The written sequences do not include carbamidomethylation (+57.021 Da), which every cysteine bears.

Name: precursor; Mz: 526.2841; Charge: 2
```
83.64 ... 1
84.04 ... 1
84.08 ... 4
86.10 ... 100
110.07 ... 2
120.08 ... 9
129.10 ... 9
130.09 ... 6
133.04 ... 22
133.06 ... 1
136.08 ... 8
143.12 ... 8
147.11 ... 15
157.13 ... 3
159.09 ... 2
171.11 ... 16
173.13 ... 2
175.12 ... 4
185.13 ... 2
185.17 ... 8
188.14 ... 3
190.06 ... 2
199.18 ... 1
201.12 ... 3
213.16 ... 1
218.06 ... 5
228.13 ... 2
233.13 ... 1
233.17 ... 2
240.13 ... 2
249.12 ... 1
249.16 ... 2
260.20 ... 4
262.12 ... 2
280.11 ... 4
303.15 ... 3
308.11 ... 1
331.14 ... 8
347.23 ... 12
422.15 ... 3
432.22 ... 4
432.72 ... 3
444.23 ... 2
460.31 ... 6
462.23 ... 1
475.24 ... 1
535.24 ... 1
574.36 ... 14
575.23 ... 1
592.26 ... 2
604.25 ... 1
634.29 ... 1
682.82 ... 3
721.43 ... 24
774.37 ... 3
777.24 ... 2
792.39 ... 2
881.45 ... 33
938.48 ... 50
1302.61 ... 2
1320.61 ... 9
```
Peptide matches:
- LGCFNLSIK	very strong
PTMs: only the fixed ones
Theoretical neutral mass: 1050.5532 Da
Matched intensity: 84%
Bonds covered: 8 of 8
Observed mass: 1050.554 Da
What each peak is: y1 (147.11) | y2 (260.20) | y3 (347.23) | y4 (460.31) | y5 (574.36) | y6 (721.43) | y7 (881.45) | y8 (938.48) | b2 (171.11) | b3 (331.14) | b5 (592.26) | y1-H2O (129.10) | y1-NH3 (130.09) | y7-H2O^2+ (432.22) | y7-NH3^2+ (432.72) | b5-NH3 (575.23) | b7-H2O (774.37) | a2 (143.12) | a3 (303.15) | internal LS-CO (173.13) | internal GC-CO (190.06) | internal LS (201.12) | internal GC (218.06) | internal NL (228.13) | internal FN (262.12) | internal CF-CO (280.11) | internal CF (308.11) | internal CFN (422.15) | internal CFNL (535.24) | immonium K-NH3 (84.08) | immonium L/I (86.10) | immonium F (120.08) | immonium C(cam) (133.04)

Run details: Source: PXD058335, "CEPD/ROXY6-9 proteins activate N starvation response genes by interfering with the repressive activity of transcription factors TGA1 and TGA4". Sample: Arabidopsis thaliana. Sample details: strain: Col-0; material: root; treatment: biotin 150 µM, 1 h; extract: streptavidin pull-down of biotinylated proteins. Enzyme used for proteolysis: trypsin. Acquisition was done on Q Exactive HF. Where isotope peaks gave a fragment's charge, it was converted to its singly charged m/z.